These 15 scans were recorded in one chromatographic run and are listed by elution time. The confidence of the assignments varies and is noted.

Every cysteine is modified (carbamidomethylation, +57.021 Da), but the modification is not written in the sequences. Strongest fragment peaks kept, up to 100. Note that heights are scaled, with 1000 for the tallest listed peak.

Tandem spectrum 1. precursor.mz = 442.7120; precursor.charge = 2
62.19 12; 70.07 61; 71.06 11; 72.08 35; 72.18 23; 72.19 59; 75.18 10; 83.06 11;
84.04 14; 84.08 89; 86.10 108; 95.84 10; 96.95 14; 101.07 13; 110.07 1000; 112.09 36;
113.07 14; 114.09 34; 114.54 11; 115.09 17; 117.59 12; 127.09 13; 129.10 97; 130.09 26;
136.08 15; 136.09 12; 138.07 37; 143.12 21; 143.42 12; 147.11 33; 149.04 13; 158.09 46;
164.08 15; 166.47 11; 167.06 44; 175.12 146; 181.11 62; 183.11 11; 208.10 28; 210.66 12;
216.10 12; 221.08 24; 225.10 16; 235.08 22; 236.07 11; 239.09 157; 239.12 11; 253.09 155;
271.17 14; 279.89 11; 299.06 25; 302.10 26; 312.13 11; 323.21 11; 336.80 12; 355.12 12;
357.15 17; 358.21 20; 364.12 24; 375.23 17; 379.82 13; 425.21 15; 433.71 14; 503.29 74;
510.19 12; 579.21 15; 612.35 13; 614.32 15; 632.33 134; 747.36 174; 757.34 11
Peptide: HDEGASLR - 0.99
Calculated monoisotopic mass: 883.4148 Da
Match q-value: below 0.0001
Source protein: Protein translocase subunit SecA (secA, A0A0K2G7Q5)
Taxon: Nitrospira moscoviensis
Peaks accounted for: E-H2O immonium 84.04 | L/I immonium 86.10 | H immonium 110.07 | R-NH3 immonium 112.09 | y(1)-NH3 158.09 | y(1) 175.12 | int. GAS 216.10 | a(2) 225.10 | b(2)-H2O 235.08 | b(2) 253.09 | y(2)-NH3 271.17 | int. DEG 302.10 | y(3)-NH3 358.21 | b(3)-H2O 364.12 | y(3) 375.23 | prec-H2O++ 433.71 | y(5) 503.29 | b(5) 510.19 | b(6)-H2O 579.21 | y(6)-H2O 614.32 | y(6) 632.33 | y(7) 747.36

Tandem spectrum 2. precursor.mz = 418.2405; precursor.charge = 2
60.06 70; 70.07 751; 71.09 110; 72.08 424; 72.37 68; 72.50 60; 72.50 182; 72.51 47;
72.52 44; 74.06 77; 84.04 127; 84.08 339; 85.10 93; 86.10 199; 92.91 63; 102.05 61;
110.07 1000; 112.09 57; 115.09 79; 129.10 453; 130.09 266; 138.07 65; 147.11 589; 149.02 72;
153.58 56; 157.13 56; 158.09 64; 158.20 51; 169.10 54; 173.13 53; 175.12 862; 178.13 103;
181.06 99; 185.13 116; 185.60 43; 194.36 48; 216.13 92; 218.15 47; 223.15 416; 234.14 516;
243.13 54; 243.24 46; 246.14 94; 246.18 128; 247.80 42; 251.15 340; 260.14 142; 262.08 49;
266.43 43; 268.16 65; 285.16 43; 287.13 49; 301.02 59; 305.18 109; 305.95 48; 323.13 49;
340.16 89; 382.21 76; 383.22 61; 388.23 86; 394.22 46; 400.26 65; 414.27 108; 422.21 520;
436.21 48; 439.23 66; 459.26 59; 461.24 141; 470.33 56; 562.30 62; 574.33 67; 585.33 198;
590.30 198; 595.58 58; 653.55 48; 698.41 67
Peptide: HLGNPAVK - 0.99
Calculated monoisotopic mass: 834.4712 Da
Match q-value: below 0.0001
Source protein: Glycosyltransferase 2-like domain-containing protein (NITMOv2_3522, A0A0K2GGF4)
Taxon: Nitrospira moscoviensis
Peaks accounted for: P immonium 70.07 | V immonium 72.08 | K-NH3 immonium 84.08 | L/I immonium 86.10 | H immonium 110.07 | y(1)-H2O 129.10 | y(1)-NH3 130.09 | y(1) 147.11 | int. PA 169.10 | a(2) 223.15 | y(2) 246.18 | b(2) 251.15 | b(5)++ 260.14 | int. PAV 268.16 | int. GNPA 340.16 | int. LGNP 382.21 | a(4) 394.22 | y(4) 414.27 | b(4) 422.21 | a(6) 562.30 | y(6) 585.33 | b(6) 590.30 | y(7) 698.41

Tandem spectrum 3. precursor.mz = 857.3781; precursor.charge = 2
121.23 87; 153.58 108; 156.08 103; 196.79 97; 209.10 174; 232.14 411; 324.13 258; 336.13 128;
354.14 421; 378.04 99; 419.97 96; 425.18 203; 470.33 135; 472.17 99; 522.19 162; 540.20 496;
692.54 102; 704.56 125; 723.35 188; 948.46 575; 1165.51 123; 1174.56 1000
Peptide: TDHADPEPGAPHAADGR - 0.90
Calculated monoisotopic mass: 1712.7503 Da
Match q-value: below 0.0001
Source protein: Putative octaheme cytochrome c (NITMOv2_1281, A0A0K2GA08)
Taxon: Nitrospira moscoviensis
Peaks accounted for: int. HA 209.10 | y(2) 232.14 | int. DHA 324.13 | b(3)-H2O 336.13 | b(3) 354.14 | b(4) 425.18 | b(5)-H2O 522.19 | b(5) 540.20 | y(7) 723.35 | y(10) 948.46 | y(12) 1174.56

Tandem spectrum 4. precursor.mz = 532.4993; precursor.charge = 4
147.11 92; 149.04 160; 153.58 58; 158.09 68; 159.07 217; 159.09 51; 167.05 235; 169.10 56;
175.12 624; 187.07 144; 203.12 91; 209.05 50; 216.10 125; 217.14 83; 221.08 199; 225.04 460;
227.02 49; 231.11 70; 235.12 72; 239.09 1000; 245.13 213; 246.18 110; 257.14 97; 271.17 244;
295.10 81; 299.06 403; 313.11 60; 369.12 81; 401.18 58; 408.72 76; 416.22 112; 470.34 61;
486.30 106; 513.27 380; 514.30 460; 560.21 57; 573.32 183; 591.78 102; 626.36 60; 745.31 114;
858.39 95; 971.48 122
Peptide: GETGGVMVVDDYGHHPTEVK - 0.90
Calculated monoisotopic mass: 2125.9739 Da
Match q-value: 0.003
Source protein: UDP-N-acetylmuramate--L-alanine ligase (murC, A0A0K2G878)
Taxon: Nitrospira moscoviensis
Peaks accounted for: y(1) 147.11 | a(2) 159.07 | b(2) 187.07 | y(2) 246.18 | y(5) 573.32 | y(10)++ 591.78

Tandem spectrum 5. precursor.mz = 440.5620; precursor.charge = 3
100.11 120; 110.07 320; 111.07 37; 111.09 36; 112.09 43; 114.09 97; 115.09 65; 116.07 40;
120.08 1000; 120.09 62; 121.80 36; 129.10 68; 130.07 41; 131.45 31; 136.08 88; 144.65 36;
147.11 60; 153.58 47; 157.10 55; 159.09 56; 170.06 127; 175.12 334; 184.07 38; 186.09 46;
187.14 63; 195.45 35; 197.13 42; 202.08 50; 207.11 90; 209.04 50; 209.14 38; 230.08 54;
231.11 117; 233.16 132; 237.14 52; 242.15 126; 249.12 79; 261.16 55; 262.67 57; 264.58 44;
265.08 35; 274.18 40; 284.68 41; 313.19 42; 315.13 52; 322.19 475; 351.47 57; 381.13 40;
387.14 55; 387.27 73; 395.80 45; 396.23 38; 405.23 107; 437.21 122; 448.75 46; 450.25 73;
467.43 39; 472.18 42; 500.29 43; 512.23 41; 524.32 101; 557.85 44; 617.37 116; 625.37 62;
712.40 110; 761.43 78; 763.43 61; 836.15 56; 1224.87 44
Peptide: EFFSPSTHVIR - 0.99
Calculated monoisotopic mass: 1318.6670 Da
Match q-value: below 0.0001
Source protein: histidine kinase (NITMOv2_4093, A0A0K2GHQ3)
Taxon: Nitrospira moscoviensis
Peaks accounted for: H immonium 110.07 | R-NH3 immonium 112.09 | F immonium 120.08 | y(1) 175.12 | a(2) 249.12 | y(4)++ 262.67 | y(5)++ 313.19 | y(3) 387.27 | y(7)-H2O++ 396.23 | y(7)++ 405.23 | y(8)++ 448.75 | y(4) 524.32 | y(5) 625.37 | y(6) 712.40

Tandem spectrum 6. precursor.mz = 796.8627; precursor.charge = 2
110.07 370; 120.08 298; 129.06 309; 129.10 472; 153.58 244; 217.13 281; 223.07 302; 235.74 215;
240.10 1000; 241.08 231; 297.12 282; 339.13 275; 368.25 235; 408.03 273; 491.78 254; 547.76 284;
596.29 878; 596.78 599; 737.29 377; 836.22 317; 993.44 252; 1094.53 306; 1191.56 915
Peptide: EQGSPPFLNMDTEK - 0.60
Peaks accounted for: F immonium 120.08 | y(1)-H2O 129.10 | b(2)-H2O 240.10 | b(2)-NH3 241.08 | b(3)-H2O 297.12 | y(9)++ 547.76 | y(10)++ 596.29 | y(9) 1094.53 | y(10) 1191.56

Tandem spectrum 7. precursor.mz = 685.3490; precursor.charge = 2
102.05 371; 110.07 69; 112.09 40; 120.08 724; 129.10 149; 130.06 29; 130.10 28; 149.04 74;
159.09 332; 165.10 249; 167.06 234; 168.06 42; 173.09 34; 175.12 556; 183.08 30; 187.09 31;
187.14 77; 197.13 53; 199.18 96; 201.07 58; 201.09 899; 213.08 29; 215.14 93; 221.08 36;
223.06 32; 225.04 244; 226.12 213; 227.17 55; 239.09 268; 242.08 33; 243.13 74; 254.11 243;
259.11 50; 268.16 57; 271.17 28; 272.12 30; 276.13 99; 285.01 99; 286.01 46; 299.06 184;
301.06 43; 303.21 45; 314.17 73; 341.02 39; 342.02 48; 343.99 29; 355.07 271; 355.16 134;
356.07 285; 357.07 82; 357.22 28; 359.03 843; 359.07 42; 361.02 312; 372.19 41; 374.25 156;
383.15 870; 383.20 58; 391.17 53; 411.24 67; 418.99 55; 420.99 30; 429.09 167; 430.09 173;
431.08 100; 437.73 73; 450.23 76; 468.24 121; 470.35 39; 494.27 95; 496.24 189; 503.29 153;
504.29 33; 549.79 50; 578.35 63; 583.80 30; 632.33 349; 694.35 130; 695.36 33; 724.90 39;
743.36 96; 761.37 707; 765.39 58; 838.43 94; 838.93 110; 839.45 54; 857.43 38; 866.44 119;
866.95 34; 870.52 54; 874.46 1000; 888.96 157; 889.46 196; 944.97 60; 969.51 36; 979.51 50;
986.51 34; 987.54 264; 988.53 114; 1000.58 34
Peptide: [-17.0265]-QAAEILEEEAKR - 0.99
Calculated monoisotopic mass: 1368.6885 Da
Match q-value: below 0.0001
Source protein: Small ribosomal subunit protein uS2 (rpsB, A0A0K2GB56)
Taxon: Nitrospira moscoviensis
Peaks accounted for: E immonium 102.05 | R-NH3 immonium 112.09 | y(1) 175.12 | b(2) 183.08 | a(3) 226.12 | b(3) 254.11 | int. AAE 272.12 | y(2) 303.21 | int. AEI 314.17 | a(4) 355.16 | y(3)-NH3 357.22 | y(6)-H2O++ 372.19 | y(3) 374.25 | b(4) 383.15 | y(7)++ 437.73 | a(5) 468.24 | y(8)++ 494.27 | b(5) 496.24 | y(4) 503.29 | y(9)-H2O++ 549.79 | y(5) 632.33 | y(6) 761.37 | y(7)-NH3 857.43 | y(7) 874.46 | y(8) 987.54

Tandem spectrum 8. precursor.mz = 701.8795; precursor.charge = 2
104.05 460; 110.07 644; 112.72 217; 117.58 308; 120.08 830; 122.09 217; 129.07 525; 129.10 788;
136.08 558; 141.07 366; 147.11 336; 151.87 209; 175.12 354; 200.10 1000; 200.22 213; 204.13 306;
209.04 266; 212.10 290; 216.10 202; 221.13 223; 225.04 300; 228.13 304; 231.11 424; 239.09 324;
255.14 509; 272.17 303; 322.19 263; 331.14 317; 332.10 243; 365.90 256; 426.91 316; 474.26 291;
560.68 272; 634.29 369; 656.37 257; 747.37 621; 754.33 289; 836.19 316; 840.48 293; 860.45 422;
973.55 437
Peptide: GAAMVLIICGNVGK - 0.99
Calculated monoisotopic mass: 1401.7472 Da
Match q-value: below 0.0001
Peaks accounted for: M immonium 104.05 | b(2) 129.07 | y(1)-H2O 129.10 | y(1) 147.11 | b(3) 200.10 | y(2) 204.13 | b(4) 331.14 | int. CGN 332.10 | y(5) 474.26 | y(6) 634.29 | b(7) 656.37 | y(7) 747.37 | y(8) 860.45 | y(9) 973.55

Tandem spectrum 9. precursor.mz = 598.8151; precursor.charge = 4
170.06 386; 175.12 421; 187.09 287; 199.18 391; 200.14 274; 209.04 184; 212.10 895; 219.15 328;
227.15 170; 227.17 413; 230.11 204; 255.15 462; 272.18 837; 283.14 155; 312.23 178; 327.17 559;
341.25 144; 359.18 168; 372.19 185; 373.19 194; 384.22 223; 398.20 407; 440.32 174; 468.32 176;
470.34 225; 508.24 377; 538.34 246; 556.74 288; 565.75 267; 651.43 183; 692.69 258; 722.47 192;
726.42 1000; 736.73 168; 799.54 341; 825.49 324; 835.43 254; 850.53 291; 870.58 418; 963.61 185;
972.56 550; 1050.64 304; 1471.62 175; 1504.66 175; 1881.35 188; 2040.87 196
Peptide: WIFADRAEESHSLQALHILR - 0.90
Calculated monoisotopic mass: 2391.2448 Da
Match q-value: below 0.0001
Source protein: PIN domain-containing protein (NITMOv2_1050, A0A0K2G939)
Taxon: Nitrospira moscoviensis
Peaks accounted for: y(1) 175.12 | a(2) 272.18 | y(4) 538.34 | y(5) 651.43 | y(6) 722.47 | y(7) 850.53 | y(8) 963.61 | y(9) 1050.64

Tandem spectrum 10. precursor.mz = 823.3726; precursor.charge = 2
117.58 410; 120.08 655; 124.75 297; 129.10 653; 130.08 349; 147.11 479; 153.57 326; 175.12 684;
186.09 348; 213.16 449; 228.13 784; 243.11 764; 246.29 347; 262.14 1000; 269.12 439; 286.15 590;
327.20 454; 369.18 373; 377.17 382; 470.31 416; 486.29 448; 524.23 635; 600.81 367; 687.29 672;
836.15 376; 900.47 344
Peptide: AGGGAMNSLTVYFDDK - 0.90
Calculated monoisotopic mass: 1644.7454 Da
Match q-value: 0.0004
Source protein: Uncharacterized protein (NITMOv2_1768, A0A0K2GB67)
Taxon: Nitrospira moscoviensis
Peaks accounted for: F immonium 120.08 | y(1)-H2O 129.10 | y(1)-NH3 130.08 | y(1) 147.11 | b(3) 186.09 | b(4) 243.11 | y(2) 262.14 | y(3) 377.17 | y(4) 524.23

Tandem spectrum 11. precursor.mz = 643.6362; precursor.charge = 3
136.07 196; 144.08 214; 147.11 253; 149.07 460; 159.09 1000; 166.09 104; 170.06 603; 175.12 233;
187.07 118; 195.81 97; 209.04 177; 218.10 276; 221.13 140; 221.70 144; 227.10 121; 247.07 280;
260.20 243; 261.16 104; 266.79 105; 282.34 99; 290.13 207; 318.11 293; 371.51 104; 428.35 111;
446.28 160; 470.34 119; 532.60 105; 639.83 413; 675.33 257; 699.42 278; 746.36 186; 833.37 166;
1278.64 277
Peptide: WMDAFPESEHGPVWLK - 0.90
Calculated monoisotopic mass: 1927.8927 Da
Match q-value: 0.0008
Source protein: Probable inorganic carbon transporter subunit DabA (dabA, A0A0K2GK39)
Taxon: Nitrospira moscoviensis
Peaks accounted for: y(1) 147.11 | W immonium 159.09 | y(2) 260.20 | a(2) 290.13 | int. MDA 318.11 | y(3) 446.28 | y(11)++ 639.83 | y(6) 699.42 | y(11) 1278.64

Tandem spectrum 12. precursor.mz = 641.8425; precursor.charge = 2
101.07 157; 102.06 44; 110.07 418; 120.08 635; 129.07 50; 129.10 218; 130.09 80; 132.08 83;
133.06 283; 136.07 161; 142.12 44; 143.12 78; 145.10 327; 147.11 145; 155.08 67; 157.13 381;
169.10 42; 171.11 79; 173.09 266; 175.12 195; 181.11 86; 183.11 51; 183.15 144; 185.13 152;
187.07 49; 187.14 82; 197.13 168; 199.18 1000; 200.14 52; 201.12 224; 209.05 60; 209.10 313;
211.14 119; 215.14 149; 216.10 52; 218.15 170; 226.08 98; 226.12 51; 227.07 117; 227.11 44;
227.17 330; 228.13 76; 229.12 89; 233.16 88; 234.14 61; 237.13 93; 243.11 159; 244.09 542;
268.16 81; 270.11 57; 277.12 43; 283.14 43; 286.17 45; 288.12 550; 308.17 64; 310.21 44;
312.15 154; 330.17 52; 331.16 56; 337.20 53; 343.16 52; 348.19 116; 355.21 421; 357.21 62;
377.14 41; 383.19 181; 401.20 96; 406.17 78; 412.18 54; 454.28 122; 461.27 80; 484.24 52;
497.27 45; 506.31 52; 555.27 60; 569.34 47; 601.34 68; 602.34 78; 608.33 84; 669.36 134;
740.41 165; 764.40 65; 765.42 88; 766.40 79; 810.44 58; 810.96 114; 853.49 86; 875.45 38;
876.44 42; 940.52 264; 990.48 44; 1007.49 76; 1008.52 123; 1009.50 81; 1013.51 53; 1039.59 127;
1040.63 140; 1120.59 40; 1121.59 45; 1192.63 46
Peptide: DQVSLAYLFAR - 0.99
Calculated monoisotopic mass: 1281.6717 Da
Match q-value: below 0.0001
Source protein: Farnesyl-diphosphate farnesyltransferase (NITMOv2_1134, A0A0K2G9E9)
Taxon: Nitrospira moscoviensis
Peaks accounted for: Q immonium 101.07 | F immonium 120.08 | Y immonium 136.07 | y(1) 175.12 | a(2) 216.10 | b(2)-H2O 226.08 | b(2)-NH3 227.07 | b(2) 244.09 | b(3) 343.16 | int. LAY 348.19 | b(4)-H2O 412.18 | y(4) 506.31 | y(5) 669.36 | y(6) 740.41 | y(7) 853.49 | y(8) 940.52 | y(9) 1039.59

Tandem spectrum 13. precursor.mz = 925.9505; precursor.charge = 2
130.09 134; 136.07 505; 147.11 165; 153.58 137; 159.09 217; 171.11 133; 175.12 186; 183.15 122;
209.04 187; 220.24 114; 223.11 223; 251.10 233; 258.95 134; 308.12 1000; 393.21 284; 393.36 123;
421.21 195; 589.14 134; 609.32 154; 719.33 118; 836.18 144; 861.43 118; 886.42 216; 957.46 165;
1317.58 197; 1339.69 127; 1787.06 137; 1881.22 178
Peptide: SYGLLGAMTAGGYAEYVK - 0.90
Calculated monoisotopic mass: 1849.8920 Da
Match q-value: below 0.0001
Source protein: Putative NAD-dependent alcohol dehydrogenase (NITMOv2_1733, A0A0K2GB28)
Taxon: Nitrospira moscoviensis
Peaks accounted for: y(1)-NH3 130.09 | Y immonium 136.07 | y(1) 147.11 | int. GL 171.11 | a(2) 223.11 | b(2) 251.10 | b(3) 308.12 | a(4) 393.21 | b(4) 421.21 | y(5) 609.32 | y(8) 886.42 | y(9) 957.46

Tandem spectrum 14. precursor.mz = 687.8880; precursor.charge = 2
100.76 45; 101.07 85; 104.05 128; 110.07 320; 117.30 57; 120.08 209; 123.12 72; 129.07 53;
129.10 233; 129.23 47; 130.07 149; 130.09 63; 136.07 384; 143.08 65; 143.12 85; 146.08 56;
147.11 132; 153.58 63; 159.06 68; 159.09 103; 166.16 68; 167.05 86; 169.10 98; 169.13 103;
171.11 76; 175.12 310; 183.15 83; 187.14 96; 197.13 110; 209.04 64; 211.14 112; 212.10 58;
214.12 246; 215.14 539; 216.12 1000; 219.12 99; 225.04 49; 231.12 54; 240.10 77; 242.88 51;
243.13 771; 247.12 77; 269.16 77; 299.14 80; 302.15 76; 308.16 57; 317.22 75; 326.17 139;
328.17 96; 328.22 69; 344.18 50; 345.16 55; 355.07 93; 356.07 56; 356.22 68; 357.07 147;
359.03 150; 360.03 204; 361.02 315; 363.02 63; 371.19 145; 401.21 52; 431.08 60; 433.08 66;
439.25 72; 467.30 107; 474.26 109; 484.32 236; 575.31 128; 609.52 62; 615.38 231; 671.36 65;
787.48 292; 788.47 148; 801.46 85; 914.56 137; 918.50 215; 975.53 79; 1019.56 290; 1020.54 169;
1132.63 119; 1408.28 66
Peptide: IEITMVGFPVIR - 0.90
Calculated monoisotopic mass: 1373.7741 Da
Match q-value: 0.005
Source protein: Putative Disulfide oxidoreductase dsbA (NITMOv2_0557, A0A0K2G7R3)
Taxon: Nitrospira moscoviensis
Peaks accounted for: M immonium 104.05 | F immonium 120.08 | y(1) 175.12 | a(2) 215.14 | b(2) 243.13 | int. EIT-H2O 326.17 | a(3) 328.22 | int. EIT 344.18 | b(3) 356.22 | int. VGFP 401.21 | b(4)-H2O 439.25 | y(4)-NH3 467.30 | y(4) 484.32 | y(7) 787.48 | y(9) 1019.56

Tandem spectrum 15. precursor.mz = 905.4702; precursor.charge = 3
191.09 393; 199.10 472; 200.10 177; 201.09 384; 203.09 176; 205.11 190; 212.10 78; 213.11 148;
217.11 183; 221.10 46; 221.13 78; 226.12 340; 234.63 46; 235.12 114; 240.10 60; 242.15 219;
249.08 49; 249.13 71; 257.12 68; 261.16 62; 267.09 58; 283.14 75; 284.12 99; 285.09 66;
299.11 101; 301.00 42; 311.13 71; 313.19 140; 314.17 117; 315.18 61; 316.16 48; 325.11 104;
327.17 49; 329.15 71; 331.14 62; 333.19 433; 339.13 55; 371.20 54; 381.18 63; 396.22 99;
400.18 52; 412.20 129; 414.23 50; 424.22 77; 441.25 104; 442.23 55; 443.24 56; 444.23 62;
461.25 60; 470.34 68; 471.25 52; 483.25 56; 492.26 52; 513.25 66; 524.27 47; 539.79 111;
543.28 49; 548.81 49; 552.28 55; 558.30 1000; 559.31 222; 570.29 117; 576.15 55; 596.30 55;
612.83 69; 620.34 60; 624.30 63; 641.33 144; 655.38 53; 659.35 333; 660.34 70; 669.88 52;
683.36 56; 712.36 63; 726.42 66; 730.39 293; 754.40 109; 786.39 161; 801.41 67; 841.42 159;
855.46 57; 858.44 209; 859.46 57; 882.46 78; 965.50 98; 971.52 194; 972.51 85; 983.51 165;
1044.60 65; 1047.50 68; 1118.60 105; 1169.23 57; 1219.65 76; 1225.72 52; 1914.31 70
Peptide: AELQQALQTLAGAAETFLQATPQWK - 0.99
Calculated monoisotopic mass: 2713.4075 Da
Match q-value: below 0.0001
Source protein: Uncharacterized protein (NITMOv2_2214, A0A0K2GCE6)
Taxon: Nitrospira moscoviensis
Peaks accounted for: int. QA 200.10 | b(2) 201.09 | int. PQ 226.12 | int. LQ 242.15 | int. QQ 257.12 | int. FL 261.16 | int. QAL 313.19 | b(3) 314.17 | y(2)-NH3 316.16 | int. TPQ 327.17 | int. GAAE 329.15 | y(2) 333.19 | int. PQW 412.20 | a(4) 414.23 | b(4)-H2O 424.22 | int. LQQA 441.25 | b(4) 442.23 | y(3)-H2O 443.24 | y(3)-NH3 444.23 | y(3) 461.25 | b(5)-H2O 552.28 | y(4) 558.30 | b(5) 570.29 | b(6)-NH3 624.30 | b(6) 641.33 | y(5) 659.35 | y(6)-H2O 712.36 | y(6) 730.39 | b(7) 754.40 | y(15)-NH3++ 801.41 | y(7)-NH3 841.42 | y(7) 858.44 | b(8) 882.46 | b(9)-H2O 965.50 | y(8) 971.52 | b(9) 983.51 | y(9) 1118.60 | y(10) 1219.65

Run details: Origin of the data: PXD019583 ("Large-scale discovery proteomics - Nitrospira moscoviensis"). The biological material was derived from Nitrospira moscoviensis. Sample conditions: run type: fraction series; strain: M-1; genome: NZ_CP011801.1; material: cells; medium: NOB mineral salts medium with nitrite; setting: membrane bioreactor, steady state; extract: soluble protein fraction, high pH reversed-phase fractionated; fraction: high pH fraction 8. Digestion was done with trypsin. Instrument for these spectra: Q Exactive.